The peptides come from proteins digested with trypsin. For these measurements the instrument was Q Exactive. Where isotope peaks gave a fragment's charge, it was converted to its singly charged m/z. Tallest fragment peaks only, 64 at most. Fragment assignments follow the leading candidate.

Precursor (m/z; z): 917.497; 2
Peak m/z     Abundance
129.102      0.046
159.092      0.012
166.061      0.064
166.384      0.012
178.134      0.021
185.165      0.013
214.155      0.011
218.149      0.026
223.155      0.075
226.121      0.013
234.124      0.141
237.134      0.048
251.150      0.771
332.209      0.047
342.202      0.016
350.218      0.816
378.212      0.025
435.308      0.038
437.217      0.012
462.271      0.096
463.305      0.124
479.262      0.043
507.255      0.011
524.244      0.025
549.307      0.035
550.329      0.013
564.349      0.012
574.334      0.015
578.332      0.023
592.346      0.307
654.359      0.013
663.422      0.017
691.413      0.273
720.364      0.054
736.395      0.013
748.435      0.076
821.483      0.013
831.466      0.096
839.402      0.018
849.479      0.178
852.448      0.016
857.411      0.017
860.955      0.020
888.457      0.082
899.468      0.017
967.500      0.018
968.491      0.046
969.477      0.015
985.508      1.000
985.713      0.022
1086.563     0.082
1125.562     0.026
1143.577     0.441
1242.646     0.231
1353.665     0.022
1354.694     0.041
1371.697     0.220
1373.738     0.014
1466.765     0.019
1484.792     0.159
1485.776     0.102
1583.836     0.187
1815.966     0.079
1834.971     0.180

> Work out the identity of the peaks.
129.102 y1-H2O | 218.149 y2 | 223.155 a2 | 237.134 internal HV | 251.150 b2 | 332.209 b3-H2O | 342.202 internal VIE | 350.218 b3 | 435.308 a4 | 437.217 internal PPAGN | 462.271 y4 | 463.305 b4 | 479.262 internal HVIE | 524.244 internal PPAGNS | 549.307 y5 | 564.349 a5 | 574.334 b5-H2O | 592.346 b5 | 663.422 a6 | 691.413 b6 | 720.364 y7 | 748.435 b7 | 821.483 a8 | 831.466 b8-H2O | 849.479 b8 | 852.448 y17-NH3++ | 860.955 y17++ | 888.457 y9 | 967.500 y10-H2O | 968.491 y10-NH3 | 985.508 y10 | 1086.563 y11 | 1125.562 y12-H2O | 1143.577 y12 | 1242.646 y13 | 1353.665 y14-H2O | 1371.697 y14 | 1466.765 y15-H2O | 1583.836 y16

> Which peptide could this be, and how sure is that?
1. LHVIEVGTPPAGNSPFAK - near certain

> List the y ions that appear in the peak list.
y2, y4, y5, y7, y9, y10, y11, y12, y13, y14, y16 and y17.

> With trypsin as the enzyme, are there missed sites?
None present.

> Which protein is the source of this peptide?
Clathrin heavy chain (NEMVEDRAFT_v1g163153, A7RVC0), residues 228 to 245.

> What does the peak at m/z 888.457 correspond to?
That peak, m/z 888.457, is y9: the last 9 residues (PAGNSPFAK), charge 1+.